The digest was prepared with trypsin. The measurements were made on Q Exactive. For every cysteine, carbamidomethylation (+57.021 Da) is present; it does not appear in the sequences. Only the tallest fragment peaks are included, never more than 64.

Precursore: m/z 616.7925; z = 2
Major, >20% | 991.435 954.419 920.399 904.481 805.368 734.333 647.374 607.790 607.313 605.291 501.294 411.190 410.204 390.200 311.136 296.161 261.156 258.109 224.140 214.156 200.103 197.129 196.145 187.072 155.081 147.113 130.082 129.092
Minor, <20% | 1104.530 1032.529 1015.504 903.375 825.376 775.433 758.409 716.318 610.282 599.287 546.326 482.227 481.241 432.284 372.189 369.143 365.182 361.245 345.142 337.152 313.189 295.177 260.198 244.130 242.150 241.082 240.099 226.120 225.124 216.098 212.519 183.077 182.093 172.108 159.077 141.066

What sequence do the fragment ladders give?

The precursor appears at m/z 616.7925 with charge 2+; its neutral mass is 1231.570 Da.

y-ion series, C-terminus onward, starting at 19.018 (water plus a proton):
y1 147.113: +128.095 = K
y2 261.156: +114.043 = N
y3 390.200: +129.044 = E
y5 605.291: +215.091 = a gap that fits N + T, or Q + S (order open)
y6 734.333: +129.042 = E
y7 805.368: +71.035 = A
y8 920.399: +115.031 = D
y9 991.435: +71.036 = A
y10 1104.530: +113.095 = L/I
MH+ - last y ion: 128.05 = Q

Here is the b series, read from the N-terminus and starting from a proton (1.007):
b2 242.150: +241.143 = a gap that fits L/I + Q (order open)
b3 313.189: +71.039 = A

These steps get as far as QLADAE(215.091 Da)ENK, leaving the gaps open. Leu and Ile weigh the same, so both are written L.

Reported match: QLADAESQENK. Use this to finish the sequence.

SQ accounts for the 215.091 gap (calc. 215.091).
Calculated mass 1231.568 Da; observed 1231.570 Da.

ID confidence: secure, 99%
Peaks accounted for: 991.435 is y9; 214.156 is a2; 805.368 is y7; 607.790 is prec-H2O²⁺; 605.291 is y5; 920.399 is y8; 734.333 is y6; 261.156 is y2; 411.190 is b4-NH3; 147.113 is y1; 258.109 is internal QE; 187.072 is internal AD; 224.140 is b2-H2O; 296.161 is b3-NH3; 410.204 is b4-H2O; 390.200 is y3; 954.419 is b9-H2O; 372.189 is y3-H2O; 242.150 is b2; 225.124 is b2-NH3; 313.189 is b3; 825.376 is b8-H2O; 295.177 is b3-H2O; 716.318 is y6-H2O; 610.282 is b6-H2O; 1104.530 is y10; 244.130 is y2-NH3; 482.227 is b5-NH3; 159.077 is internal AD-CO; 345.142 is internal ESQ; 216.098 is internal SQ; 903.375 is y8-NH3; 240.099 is internal QE-H2O; 481.241 is b5-H2O